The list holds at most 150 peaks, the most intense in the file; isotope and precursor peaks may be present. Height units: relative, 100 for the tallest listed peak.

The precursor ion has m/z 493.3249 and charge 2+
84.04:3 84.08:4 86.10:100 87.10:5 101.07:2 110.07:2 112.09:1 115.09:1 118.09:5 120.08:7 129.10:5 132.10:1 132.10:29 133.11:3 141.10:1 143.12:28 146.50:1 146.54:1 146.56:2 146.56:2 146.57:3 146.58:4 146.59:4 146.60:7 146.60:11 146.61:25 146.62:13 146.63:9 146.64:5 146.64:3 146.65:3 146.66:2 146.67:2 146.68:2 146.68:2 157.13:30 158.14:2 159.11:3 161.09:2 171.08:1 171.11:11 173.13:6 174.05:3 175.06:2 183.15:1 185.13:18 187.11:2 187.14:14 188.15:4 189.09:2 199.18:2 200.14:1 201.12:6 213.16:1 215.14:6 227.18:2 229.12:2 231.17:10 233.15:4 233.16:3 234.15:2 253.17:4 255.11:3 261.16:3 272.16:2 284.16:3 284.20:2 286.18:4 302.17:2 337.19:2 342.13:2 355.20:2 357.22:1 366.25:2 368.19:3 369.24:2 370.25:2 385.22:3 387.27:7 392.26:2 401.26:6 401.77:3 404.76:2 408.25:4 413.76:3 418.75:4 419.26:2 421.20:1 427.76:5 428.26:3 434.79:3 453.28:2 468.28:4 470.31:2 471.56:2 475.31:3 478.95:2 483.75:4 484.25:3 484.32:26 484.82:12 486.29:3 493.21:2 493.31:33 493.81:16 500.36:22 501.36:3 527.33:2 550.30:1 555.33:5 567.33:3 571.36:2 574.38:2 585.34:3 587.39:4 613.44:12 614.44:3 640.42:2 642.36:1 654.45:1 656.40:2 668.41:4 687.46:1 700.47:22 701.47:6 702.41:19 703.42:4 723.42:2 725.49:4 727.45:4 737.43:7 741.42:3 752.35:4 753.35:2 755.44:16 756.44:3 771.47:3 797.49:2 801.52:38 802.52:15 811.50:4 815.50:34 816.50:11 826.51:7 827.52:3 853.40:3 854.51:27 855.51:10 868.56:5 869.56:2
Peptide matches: {"ALTSLLRLV": "99%"}
Precursor mass error: +2.1 ppm
Backbone bonds with an ion: 7 of 8
Protein match: AP-1 complex subunit gamma-like 2 (AP1G2, O75843)
Measured neutral mass: 984.635 Da
Peak annotations: imm. L/I 86.10, y7 801.52, a2 157.13, precursor-H2O 2+ 484.32, y6 700.47, y4 500.36, b2 185.13, y7 isotope 802.52, int LT-CO 187.14, precursor-H2O 2+ isotope 484.82, y5 613.44, y2 231.17, y3 387.27, y7 2+ 401.26, y6 isotope 701.47, int LT 215.14, int SL 201.12, int SL-CO 173.13, y1 118.09, imm. L/I isotope 87.10, b8 868.56, b5-H2O 468.28, b3 286.18, int LT-CO isotope 188.15, y4 isotope 501.36, y7 2+ isotope 401.77, b8 2+ 434.79, int LTS-H2O 284.16, y5 isotope 614.44, b5 486.29, int TS 189.09, int SLLR 470.31, int LL-CO 199.18, b4-H2O 355.20, int LL 227.18, a2 isotope 158.14, y3-NH3 370.25, int TS-CO 161.09, b7-H2O 2+ 369.24, b8 isotope 869.56, y7-H2O 2+ 392.26, int LTS 302.17, int TS-H2O 171.08, imm. R-NH3 112.09, y2-H2O 213.16
Probably mixed in: GLLDRLSVL (2+), giving y1 132.10, b2 171.11, b3 284.20, b5 555.33, y5 587.39, b6 668.41, y6 702.41, b7 755.44, y7 815.50, b8 854.51

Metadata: Organism(s): Homo sapiens. Sample conditions: run type: fraction series; strain: SK-N-MC expressing HLA-A*02:01; material: cells; health: Ewing sarcoma; treatment: interferon gamma; dose: 100 IU/mL; time: 24 h; extract: HLA class I peptides (bb7.2 immunoprecipitation); fraction: 3. A protease was not used on the sample before the peptides were measured. Instrument used: Orbitrap Fusion. Fragmentation used: HCD.